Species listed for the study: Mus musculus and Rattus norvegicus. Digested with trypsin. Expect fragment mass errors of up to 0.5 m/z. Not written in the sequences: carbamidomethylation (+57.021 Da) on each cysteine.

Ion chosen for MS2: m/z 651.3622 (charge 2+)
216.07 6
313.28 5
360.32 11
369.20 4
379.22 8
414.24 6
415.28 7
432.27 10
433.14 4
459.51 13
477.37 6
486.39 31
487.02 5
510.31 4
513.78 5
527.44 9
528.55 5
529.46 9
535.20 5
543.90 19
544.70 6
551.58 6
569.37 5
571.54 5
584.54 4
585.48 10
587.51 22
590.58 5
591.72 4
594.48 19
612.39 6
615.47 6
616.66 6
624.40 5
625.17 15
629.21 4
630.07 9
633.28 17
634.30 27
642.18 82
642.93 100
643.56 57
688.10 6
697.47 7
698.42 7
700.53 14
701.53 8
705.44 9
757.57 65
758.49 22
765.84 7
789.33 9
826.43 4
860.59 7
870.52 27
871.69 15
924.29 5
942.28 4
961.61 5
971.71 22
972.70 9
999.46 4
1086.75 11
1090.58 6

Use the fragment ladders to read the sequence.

The neutral mass is 1300.710 Da for the 2+ precursor at m/z 651.3622.

y-ion series, C-terminus onward, starting at 19.018 (water plus a proton):
y ion 360.32: +341.30 = a stretch of undetermined residues
y ion 459.51: +99.19 = V
y ion 587.51: +128.00 = K/Q
y ion 700.53: +113.02 = L/I
y ion 757.57: +57.04 = G
y ion 870.52: +112.95 = L/I
y ion 971.71: +101.19 = T
y ion 1086.75: +115.04 = D
Spacing between the final y ion and MH+: 214.97 = a mass that would fit K/Q + S, or N + T

b series | from N-terminus | start H+ (1.007):
b2 216.07: +215.06 = a mass that would fit K/Q + S, or N + T
b4 432.27: +216.20 = a mass that would fit D + T, or E + S
b ion 999.46: +567.19 = a stretch of undetermined residues
Gap from the last b ion to MH+ - H2O: 284.25 = a mass that would fit F + H, or H + M(+15.99), or K/Q + R

Joining the ladders at b 999.46 and y 360.32: 57.06 = G

That gives [215.06]DTLGL(K/Q)VG[284.25]; these steps do not settle the rest. L = Leu or Ile.

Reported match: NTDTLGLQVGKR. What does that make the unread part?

NT accounts for the 215.06 gap (calc. 215.091).
KR accounts for the 284.25 gap (calc. 284.196).
Whole peptide: calculated 1300.710 Da, measured 1300.710.

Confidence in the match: firm
Explained peaks: 216.07 = b2; 313.28 = b3-H2O; 360.32 = y3; 414.24 = b4-H2O; 415.28 = b4-NH3; 432.27 = b4; 459.51 = y4; 486.39 = y9++; 527.44 = b5-H2O; 543.90 = y10++; 569.37 = y5-H2O; 585.48 = y11-H2O++ or b6-NH3; 587.51 = y5; 594.48 = y11++; 642.18 = parent-H2O++; 697.47 = b7-H2O; 698.42 = b7-NH3; 700.53 = y6; 701.53 = y6 isotope; 757.57 = y7; 758.49 = y7 isotope; 826.43 = b8-NH3; 870.52 = y8; 871.69 = y8 isotope; 971.71 = y9; 972.70 = y9 isotope; 999.46 = b10; 1086.75 = y10